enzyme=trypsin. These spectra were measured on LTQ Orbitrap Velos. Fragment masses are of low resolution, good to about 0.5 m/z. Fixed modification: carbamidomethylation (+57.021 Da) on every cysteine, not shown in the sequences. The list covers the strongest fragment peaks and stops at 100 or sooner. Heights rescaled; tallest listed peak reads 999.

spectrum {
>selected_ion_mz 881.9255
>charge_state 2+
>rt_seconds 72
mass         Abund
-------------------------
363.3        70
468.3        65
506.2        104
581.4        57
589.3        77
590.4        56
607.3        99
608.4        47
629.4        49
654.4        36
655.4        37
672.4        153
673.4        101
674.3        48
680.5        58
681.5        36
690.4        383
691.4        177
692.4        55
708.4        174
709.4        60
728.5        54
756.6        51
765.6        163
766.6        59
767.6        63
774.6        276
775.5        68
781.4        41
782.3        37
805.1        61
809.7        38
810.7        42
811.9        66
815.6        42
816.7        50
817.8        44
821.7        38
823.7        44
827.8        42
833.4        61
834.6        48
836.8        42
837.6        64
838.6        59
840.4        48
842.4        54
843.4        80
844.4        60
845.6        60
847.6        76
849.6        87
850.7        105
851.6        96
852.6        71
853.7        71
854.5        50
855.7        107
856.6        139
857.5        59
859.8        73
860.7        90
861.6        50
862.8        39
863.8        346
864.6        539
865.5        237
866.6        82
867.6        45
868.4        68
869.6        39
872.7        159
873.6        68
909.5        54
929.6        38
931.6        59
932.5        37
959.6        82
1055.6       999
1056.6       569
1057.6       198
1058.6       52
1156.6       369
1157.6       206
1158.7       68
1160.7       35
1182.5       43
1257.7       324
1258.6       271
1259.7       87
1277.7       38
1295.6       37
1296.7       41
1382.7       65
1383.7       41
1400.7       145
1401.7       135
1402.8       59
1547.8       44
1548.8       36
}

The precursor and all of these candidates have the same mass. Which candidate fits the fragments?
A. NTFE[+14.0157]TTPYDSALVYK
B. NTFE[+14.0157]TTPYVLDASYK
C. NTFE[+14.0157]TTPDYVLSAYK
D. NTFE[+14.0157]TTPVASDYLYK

Answer: C, NTFE[+14.0157]TTPDYVLSAYK.

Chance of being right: 0.90
Peak identities:
y4+: 468.3
b4+: 506.2
y5+: 581.4
b5-H2O+: 589.3
b5+: 607.3
b5+ isotope: 608.4
y11++: 629.4
y6+: 680.5
b6-H2O+: 690.4
b6+: 708.4
b6+ isotope: 709.4
y13-H2O++: 765.6
y13++: 774.6
y7+: 843.4
y9+: 1055.6
y9+ isotope: 1056.6
y10+: 1156.6
y10+ isotope: 1157.6
b10+: 1182.5
y11+: 1257.7
y11+ isotope: 1258.6
b11-H2O+: 1277.7
b11+: 1295.6
y12+: 1400.7
y12+ isotope: 1401.7
y13+: 1547.8
y13+ isotope: 1548.8